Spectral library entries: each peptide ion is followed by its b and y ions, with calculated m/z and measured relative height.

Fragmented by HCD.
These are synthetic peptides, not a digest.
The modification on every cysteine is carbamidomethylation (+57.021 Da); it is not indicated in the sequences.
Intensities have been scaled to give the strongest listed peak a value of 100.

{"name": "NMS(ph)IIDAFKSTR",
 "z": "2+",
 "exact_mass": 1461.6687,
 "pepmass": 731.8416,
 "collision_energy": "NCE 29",
 "mass_to_charge": [175.1190,246.0907,363.1987,413.0891,469.2587,491.2936,525.8007,638.3621,709.3992,824.4261,937.5101,1050.5942,1217.5925],
 "height": [14,20,27,16,20,17,21,63,46,94,100,71,19],
 "annotation": ["y1","b2","y3","b3","y8 2+","y4","y9 2+","y5","y6","y7","y8","y9","y10"]}

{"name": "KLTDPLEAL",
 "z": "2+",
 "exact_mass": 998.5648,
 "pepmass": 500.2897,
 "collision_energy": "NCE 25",
 "mass_to_charge": [132.1019,203.1390,242.1863,332.1816,334.7025,343.2340,399.2238,434.7424,458.2609,542.3184,555.3137,657.3454,668.3978,797.4404,868.4775],
 "height": [48,65,2,6,6,4,24,22,15,6,9,2,29,100,66],
 "annotation": ["y1","y2","b2","y3","b6 2+","b3","b7 2+","b8 2+","b4","y5","b5","y6","b6","b7","b8"]}

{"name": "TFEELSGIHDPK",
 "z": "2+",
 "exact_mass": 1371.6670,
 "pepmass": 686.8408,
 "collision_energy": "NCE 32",
 "mass_to_charge": [147.1128,244.1656,249.1234,359.1925,377.1981,378.1660,496.2514,507.2086,562.7828,609.3355,620.2926,636.3170,666.3569,753.3890,764.3461,866.4730,877.4302,995.5156,1014.4891,1124.5582,1129.5160,1271.6266],
 "height": [15,100,63,8,1,21,22,17,5,5,4,6,19,54,3,30,4,30,4,47,30,1],
 "annotation": ["y1","y2","b2","y3","y7 2+","b3","y4","b4","y10 2+","y5","b5","y11 2+","y6","y7","b7","y8","b8","y9","b9","y10","b10","y11"]}

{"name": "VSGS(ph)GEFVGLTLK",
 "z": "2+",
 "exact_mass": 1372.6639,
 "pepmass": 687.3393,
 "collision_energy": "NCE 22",
 "mass_to_charge": [147.1128,187.1077,361.2445,531.3501,594.2890,597.1916,630.4185,637.8051,744.2600,777.4869,963.5510,1013.4340,1130.5493,1187.5708,1274.6028],
 "height": [16,35,41,100,13,31,39,96,14,72,30,15,17,51,22],
 "annotation": ["y1","b2","y3","y5","y11 2+","b6","y6","y12 2+","b7","y7","y9","b10","y10","y11","y12"]}

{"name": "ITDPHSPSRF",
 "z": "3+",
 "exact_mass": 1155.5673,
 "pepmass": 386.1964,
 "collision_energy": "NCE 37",
 "mass_to_charge": [166.0863,215.1390,253.6397,322.1874,365.6852,409.2194,414.2116,506.2722,593.3042,730.3631,827.4158],
 "height": [3,2,1,2,30,4,12,55,100,26,11],
 "annotation": ["y1","b2","y4 2+","y2","y6 2+","y3","y7 2+","y4","y5","y6","y7"]}

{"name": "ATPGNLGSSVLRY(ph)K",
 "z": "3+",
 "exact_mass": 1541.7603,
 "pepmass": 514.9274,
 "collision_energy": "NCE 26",
 "mass_to_charge": [147.1128,173.0921,495.2444,551.7864,608.8079,637.3187,685.8450,989.4816],
 "height": [2,12,6,3,6,16,100,2],
 "annotation": ["y1","b2","y8 2+","y9 2+","y10 2+","y11 2+","y12 2+","y8"]}

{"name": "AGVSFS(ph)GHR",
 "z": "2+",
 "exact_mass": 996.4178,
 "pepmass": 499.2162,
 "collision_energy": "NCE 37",
 "mass_to_charge": [129.0659,175.1190,228.1343,312.1779,315.1663,369.1993,385.6527,536.1977,683.2661,770.2982],
 "height": [36,100,30,18,12,64,12,20,4,36],
 "annotation": ["b2","y1","b3","y2","b4","y3","y6 2+","y4","y5","y6"]}

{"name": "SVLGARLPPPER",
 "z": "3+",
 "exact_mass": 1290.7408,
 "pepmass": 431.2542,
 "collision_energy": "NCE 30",
 "mass_to_charge": [175.1190,187.1077,298.1635,401.2143,468.2747,496.7854,498.2671,553.3275,595.3198,602.8617,708.4039],
 "height": [9,10,2,3,2,30,5,100,10,2,3],
 "annotation": ["y1","b2","y5 2+","y3","y8 2+","y9 2+","y4","y10 2+","y5","y11 2+","y6"]}

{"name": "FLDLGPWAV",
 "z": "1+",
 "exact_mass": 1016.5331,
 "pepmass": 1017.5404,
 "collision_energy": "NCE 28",
 "mass_to_charge": [261.1598,375.2027,376.1867,472.2554,529.2769,546.2922,642.3610,757.3879,829.4243,900.4614],
 "height": [6,11,30,100,45,7,13,5,12,34],
 "annotation": ["b2","y3","b3","y4","y5","b5","y6","y7","b7","b8"]}

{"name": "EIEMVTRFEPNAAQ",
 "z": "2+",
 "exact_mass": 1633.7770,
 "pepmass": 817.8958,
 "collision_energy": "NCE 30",
 "mass_to_charge": [147.0764,218.1135,243.1339,289.1506,372.1765,403.1936,500.2463,503.2170,517.2567,568.2762,602.2854,616.8026,629.2889,673.8241,709.3427,744.8612,776.3574,859.4342,932.4584,1006.5026,1033.5061,1132.5746,1135.5452,1263.6150,1346.6409,1392.6576,1417.6780,1488.7151],
 "height": [83,46,19,7,28,3,65,8,1,2,3,2,2,3,9,3,1,18,7,13,28,13,100,13,12,13,20,25],
 "annotation": ["y1","y2","b2","y3","b3","y4","y5","b4","y9 2+","b9 2+","b5","b10 2+","y6","b11 2+","b12 2+","b13 2+","y7","b7","y8","b8","y9","y10","b9","y11","b11","y12","b12","b13"]}

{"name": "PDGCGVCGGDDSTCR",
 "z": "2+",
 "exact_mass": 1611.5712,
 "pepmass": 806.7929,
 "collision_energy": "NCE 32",
 "mass_to_charge": [175.1190,213.0870,270.1085,335.1496,430.1391,436.1973,487.1606,514.1820,523.2293,586.2290,638.2562,700.7530,746.2596,753.2832,810.3047,867.3261,975.3295,1027.3568,1090.3564,1126.4252,1183.4467,1343.4773,1400.4988,1515.5258],
 "height": [9,18,19,3,17,5,12,5,31,22,23,5,5,4,13,52,3,100,6,15,40,5,18,17],
 "annotation": ["y1","b2","b3","y2","b4","y3","b5","y9 2+","y4","b6","y5","y13 2+","b7","y6","y7","y8","b10","y9","b11","y10","y11","y12","y13","y14"]}

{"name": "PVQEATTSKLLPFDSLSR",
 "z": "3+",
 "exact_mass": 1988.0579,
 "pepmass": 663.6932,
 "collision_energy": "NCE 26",
 "mass_to_charge": [175.1190,197.1284,325.1870,411.2112,454.2296,462.2671,467.7533,471.7482,525.2667,528.2902,577.2940,584.8323,626.3144,706.8928,724.3624,727.3621,732.9065,764.4063,768.4250,814.3941,821.4152,832.9464,896.9756,934.4993,946.5098,1047.5834,1055.5731,1168.6572],
 "height": [11,18,13,42,9,9,4,7,9,33,2,29,7,2,2,2,9,2,11,2,100,18,49,16,13,9,13,11],
 "annotation": ["y1","b2","b3","y7 2+","b4","y4","y8 2+","b9 2+","b5","b10 2+","y5","b11 2+","b6","b13 2+","y6","b7","y13 2+","b14 2+","y14 2+","b8","y7","y15 2+","y16 2+","y8","y17 2+","y9","b10","b11"]}

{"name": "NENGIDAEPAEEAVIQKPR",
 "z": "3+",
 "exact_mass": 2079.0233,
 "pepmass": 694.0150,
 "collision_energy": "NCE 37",
 "mass_to_charge": [175.1190,244.0928,272.1717,321.2083,358.1357,370.7425,400.2667,406.2610,415.1572,470.7823,528.2413,528.3253,535.3036,570.8222,619.3486,641.4093,683.8699,719.3884,740.4777,776.9019,811.5148,843.3479,940.5574,1069.6000,1140.6372,1237.6899,1366.7325,1437.7697,1552.7965],
 "height": [7,42,36,3,9,3,24,3,18,2,3,38,7,6,76,63,3,4,38,5,46,3,40,30,20,100,8,3,6],
 "annotation": ["y1","b2","y2","y5 2+","b3","y6 2+","y3","y7 2+","b4","y8 2+","b5","y4","y9 2+","y10 2+","y11 2+","y5","y12 2+","y13 2+","y6","y14 2+","y7","b8","y8","y9","y10","y11","y12","y13","y14"]}

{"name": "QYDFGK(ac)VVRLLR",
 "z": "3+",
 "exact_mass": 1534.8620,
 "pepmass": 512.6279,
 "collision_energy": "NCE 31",
 "mass_to_charge": [175.1190,279.1977,292.1292,328.7319,378.2661,401.2871,463.3189,491.8297,565.3638,622.8773,704.4090],
 "height": [6,1,1,3,7,1,9,100,66,96,16],
 "annotation": ["y1","y4 2+","b2","y5 2+","y6 2+","y3","y7 2+","y8 2+","y9 2+","y10 2+","y11 2+"]}